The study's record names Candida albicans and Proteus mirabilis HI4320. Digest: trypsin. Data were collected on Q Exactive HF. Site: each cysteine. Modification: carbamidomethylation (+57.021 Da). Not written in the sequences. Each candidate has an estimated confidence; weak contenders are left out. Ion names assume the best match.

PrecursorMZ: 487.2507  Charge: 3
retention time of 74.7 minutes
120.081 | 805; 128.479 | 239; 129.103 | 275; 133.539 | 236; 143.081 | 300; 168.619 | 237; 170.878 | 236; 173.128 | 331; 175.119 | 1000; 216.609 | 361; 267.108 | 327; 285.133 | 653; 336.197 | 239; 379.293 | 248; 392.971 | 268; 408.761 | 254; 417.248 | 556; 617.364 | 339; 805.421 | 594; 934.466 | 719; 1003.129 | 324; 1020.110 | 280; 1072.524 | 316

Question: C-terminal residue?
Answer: R (arginine).

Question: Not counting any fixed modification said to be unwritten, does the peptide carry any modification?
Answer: None to report.

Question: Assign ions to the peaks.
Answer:
ion	m/z
F immonium	120.08
b2	143.08
y1	175.12
HE internal	267.11
FH internal	285.13
y3	417.25
y5	617.36
y7	805.42
y8	934.47

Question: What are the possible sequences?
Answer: AAVFHEGMSLLER
P(correct): 99%

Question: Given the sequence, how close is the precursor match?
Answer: The computed m/z is 487.2503; the error is therefore +0.9 ppm.

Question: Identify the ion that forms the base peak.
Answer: m/z 175.119 is assigned as y1, that is, the last residue (R), charge 1+.

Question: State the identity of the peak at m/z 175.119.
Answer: m/z: 175.119 | Ion: y1 | Description: the last residue (R), charge 1+

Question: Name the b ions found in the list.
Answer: b2.